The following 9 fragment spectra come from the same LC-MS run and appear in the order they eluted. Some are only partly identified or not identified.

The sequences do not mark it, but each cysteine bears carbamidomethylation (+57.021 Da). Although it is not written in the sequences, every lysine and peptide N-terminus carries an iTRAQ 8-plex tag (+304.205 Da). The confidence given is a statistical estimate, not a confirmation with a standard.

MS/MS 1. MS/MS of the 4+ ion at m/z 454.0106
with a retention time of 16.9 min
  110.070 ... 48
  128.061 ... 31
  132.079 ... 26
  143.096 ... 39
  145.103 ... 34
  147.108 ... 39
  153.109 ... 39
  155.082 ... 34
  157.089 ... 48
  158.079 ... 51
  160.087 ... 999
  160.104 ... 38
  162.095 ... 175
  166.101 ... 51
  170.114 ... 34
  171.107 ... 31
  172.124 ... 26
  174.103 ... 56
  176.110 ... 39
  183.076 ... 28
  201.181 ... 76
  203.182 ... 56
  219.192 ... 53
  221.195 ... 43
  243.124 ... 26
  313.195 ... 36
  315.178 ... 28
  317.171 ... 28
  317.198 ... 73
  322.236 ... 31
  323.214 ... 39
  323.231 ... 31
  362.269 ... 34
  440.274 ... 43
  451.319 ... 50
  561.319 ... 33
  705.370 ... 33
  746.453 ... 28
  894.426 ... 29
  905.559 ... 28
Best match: unassigned

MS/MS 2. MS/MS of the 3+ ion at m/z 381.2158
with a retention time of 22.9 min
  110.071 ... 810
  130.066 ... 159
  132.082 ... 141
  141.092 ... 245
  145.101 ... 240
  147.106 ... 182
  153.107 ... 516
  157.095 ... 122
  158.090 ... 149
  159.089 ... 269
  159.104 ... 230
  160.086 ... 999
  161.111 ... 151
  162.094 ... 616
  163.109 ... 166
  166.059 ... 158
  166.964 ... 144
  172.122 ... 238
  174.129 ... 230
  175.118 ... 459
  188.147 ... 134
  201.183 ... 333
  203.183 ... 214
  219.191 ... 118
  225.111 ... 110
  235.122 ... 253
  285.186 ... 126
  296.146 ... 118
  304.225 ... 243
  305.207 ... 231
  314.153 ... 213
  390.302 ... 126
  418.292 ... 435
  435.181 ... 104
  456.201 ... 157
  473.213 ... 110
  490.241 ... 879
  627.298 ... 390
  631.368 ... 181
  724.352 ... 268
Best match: none found

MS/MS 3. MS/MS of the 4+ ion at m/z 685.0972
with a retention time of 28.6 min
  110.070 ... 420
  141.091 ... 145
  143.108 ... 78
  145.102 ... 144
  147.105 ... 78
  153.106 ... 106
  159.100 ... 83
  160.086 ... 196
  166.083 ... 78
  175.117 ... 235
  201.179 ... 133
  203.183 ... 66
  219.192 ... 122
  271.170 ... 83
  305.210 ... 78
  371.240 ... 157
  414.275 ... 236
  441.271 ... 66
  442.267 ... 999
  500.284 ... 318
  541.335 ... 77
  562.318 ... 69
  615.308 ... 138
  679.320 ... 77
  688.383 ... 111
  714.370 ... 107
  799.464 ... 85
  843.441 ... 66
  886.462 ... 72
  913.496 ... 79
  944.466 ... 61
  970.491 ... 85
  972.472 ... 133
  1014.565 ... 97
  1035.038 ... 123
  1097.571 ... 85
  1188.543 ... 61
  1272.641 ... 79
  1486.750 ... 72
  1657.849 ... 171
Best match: no confident match

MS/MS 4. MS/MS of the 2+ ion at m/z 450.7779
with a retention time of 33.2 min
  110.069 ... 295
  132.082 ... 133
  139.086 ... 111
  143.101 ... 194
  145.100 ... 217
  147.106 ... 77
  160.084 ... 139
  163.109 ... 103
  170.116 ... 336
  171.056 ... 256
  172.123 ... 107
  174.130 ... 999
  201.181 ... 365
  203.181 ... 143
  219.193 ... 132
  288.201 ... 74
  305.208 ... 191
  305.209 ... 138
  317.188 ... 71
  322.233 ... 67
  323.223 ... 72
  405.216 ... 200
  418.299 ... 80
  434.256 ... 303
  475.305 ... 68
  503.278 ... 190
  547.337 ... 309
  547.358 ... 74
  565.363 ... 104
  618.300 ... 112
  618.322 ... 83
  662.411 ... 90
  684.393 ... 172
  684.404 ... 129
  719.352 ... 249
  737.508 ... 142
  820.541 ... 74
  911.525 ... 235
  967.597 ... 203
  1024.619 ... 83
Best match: none found

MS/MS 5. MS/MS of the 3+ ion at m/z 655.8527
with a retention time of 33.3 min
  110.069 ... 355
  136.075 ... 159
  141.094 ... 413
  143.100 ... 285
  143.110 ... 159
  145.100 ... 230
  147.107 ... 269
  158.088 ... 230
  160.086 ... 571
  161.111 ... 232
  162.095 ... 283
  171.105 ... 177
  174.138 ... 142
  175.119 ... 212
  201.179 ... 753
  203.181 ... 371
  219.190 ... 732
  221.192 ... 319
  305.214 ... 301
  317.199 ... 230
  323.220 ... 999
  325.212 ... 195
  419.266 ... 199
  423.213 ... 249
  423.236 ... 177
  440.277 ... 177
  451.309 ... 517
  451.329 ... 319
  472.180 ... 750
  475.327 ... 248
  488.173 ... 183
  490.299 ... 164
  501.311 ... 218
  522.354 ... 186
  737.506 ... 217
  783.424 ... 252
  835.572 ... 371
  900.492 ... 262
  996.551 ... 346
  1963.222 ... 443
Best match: no peptide assigned

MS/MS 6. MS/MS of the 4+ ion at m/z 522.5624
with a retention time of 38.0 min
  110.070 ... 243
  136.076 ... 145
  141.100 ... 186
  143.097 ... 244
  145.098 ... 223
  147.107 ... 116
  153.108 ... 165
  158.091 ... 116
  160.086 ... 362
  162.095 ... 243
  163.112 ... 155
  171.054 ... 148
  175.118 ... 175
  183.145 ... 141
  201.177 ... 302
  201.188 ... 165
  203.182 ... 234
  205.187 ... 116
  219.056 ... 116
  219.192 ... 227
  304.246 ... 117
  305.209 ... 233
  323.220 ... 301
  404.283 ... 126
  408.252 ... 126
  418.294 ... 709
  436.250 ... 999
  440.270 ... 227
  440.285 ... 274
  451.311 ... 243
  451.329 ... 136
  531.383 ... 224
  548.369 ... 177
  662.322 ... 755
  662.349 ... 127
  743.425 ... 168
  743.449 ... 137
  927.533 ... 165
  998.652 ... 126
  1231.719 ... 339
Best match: MPPLIPAEVDKIR
Reliability: 90%
Peak annotations: y1-17 at 158.09, y1 at 175.12, a1 at 408.25, b1 at 436.25, b4 at 743.45, y8 at 1231.72

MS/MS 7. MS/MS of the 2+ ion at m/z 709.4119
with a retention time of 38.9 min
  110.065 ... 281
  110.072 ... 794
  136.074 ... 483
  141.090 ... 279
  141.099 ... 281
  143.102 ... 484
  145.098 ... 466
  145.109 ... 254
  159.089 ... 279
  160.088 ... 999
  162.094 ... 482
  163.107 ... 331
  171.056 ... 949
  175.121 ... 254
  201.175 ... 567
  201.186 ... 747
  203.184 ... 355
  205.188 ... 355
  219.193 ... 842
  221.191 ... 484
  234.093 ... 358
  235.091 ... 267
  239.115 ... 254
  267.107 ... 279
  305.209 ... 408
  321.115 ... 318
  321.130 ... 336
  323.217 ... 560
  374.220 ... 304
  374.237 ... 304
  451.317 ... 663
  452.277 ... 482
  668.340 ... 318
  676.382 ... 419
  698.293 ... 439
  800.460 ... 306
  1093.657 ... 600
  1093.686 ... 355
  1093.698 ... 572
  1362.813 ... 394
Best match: not identified

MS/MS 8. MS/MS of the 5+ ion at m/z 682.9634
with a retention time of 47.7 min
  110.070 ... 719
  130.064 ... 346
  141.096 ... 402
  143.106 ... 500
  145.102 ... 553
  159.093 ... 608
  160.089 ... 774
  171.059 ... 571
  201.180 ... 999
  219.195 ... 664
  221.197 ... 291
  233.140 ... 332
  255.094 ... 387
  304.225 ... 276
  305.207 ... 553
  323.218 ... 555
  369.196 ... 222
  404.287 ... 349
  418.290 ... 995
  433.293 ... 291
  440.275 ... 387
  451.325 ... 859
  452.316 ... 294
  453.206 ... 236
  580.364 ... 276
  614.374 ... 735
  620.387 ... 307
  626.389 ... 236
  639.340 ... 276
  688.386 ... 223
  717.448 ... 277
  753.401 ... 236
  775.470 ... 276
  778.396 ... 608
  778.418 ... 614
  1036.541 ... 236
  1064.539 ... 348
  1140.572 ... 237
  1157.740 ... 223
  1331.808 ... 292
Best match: unidentified

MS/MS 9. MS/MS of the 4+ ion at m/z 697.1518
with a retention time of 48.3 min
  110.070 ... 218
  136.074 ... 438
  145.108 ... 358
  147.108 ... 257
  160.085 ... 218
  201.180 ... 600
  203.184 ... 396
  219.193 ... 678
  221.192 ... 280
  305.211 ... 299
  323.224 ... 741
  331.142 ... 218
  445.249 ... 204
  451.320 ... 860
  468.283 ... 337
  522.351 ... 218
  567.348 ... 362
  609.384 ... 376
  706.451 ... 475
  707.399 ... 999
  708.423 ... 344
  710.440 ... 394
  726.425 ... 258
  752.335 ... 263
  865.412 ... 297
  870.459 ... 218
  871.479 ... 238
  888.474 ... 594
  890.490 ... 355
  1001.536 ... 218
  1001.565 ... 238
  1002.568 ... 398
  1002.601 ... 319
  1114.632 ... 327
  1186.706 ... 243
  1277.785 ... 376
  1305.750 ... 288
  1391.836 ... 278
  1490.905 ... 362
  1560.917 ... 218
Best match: unknown

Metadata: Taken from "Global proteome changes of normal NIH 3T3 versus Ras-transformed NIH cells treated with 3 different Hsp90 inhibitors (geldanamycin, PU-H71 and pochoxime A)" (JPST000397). Organism: Mus musculus. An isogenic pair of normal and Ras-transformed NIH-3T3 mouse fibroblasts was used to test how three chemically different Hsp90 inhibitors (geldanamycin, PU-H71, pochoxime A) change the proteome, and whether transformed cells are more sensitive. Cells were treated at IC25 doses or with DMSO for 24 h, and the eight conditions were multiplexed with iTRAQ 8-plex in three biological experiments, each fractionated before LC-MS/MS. Proteins were digested with trypsin. Which instrument? TripleTOF 5600.